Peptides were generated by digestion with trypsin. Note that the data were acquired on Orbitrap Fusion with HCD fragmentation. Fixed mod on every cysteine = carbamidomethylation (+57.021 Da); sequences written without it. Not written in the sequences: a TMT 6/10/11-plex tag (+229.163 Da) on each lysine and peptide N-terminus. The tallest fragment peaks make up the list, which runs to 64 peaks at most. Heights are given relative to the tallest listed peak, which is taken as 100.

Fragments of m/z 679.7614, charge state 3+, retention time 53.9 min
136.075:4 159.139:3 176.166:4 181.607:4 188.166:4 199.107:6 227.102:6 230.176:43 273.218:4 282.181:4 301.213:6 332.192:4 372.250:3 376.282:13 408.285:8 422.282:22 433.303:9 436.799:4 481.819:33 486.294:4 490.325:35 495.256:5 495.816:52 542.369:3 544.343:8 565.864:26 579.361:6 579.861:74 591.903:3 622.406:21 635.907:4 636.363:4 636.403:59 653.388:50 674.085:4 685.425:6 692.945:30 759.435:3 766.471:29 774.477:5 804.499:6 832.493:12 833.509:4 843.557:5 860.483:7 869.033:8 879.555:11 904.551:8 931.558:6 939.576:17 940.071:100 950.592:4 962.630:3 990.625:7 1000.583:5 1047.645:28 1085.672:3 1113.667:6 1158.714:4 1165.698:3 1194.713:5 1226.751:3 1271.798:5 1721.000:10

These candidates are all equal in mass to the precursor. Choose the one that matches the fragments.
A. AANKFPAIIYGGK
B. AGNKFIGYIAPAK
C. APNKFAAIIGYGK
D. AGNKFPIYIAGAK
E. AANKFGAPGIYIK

Which one? A, AANKFPAIIYGGK. Matched b and y ions by option: 25 for A, 3 for B, 14 for C, 3 for D and 12 for E.

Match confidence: 0.99
Fragment annotation:
immonium Y: 136.08
a1: 273.22
b1: 301.21
b2: 372.25
y1: 376.28
b4^2: 422.28
y2: 433.30
b3: 486.29
y3: 490.33
b5^2: 495.82
b6^2: 544.34
b7^2: 579.86
y4-NH3: 636.36
b8^2: 636.40
y4: 653.39
p-NH3^3: 674.09
b9^2: 692.95
y5: 766.47
b10^2: 774.48
y11^2: 833.51
b4: 843.56
y12^2: 869.03
y6: 879.56
y7: 950.59
a5: 962.63
b5: 990.63
y8: 1047.65
b7: 1158.71
y9: 1194.71
b8: 1271.80